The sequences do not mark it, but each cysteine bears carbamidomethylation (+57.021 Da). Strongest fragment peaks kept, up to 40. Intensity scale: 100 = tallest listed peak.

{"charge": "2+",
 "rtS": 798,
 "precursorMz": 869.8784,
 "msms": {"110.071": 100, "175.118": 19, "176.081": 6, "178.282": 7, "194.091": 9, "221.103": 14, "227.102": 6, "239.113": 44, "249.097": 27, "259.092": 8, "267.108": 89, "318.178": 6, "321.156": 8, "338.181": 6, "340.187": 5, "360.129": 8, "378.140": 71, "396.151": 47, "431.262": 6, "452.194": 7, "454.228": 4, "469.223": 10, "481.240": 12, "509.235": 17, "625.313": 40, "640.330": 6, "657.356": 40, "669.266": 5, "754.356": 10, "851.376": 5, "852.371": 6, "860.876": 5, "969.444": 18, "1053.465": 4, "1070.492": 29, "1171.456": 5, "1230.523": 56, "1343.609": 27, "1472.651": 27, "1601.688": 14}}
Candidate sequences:
1. HEEICTTNEGVMYR (99%)
Modified residues: only the fixed ones; Elemental formula: C71H111N21O26S2; Calculated mass: 1737.7451 Da; Precursor error: -1.6 ppm; Share of listed intensity explained: 85%; Bond coverage: 12 of 13; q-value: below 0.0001; From protein: Fibronectin (FN1, P02751); Residues: 466-479; Species: Homo sapiens; Precursor neutral mass: 1737.742 Da
Matched peaks: 175.118 y1; 338.181 y2; 469.223 y3; 625.313 y5; 754.356 y6; 969.444 y8; 1070.492 y9; 1230.523 y10; 1343.609 y11; 1472.651 y12; 1601.688 y13; 267.108 b2; 396.151 b3; 509.235 b4; 669.266 b5; 1171.456 b10; 321.156 y2-NH3; 452.194 y3-NH3; 851.376 y7-NH3; 1053.465 y9-NH3; 249.097 b2-H2O; 378.140 b3-H2O; 239.113 a2; 481.240 a4; 860.876 precursor-H2O++; 259.092 int(EE); 110.071 Imm-H

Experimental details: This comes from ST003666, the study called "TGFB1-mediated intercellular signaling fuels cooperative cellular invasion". This one is from Homo sapiens. Enzymatic digestion was performed using trypsin. Which instrument and fragmentation? Thermo Orbitrap Fusion Lumos Tribrid and HCD.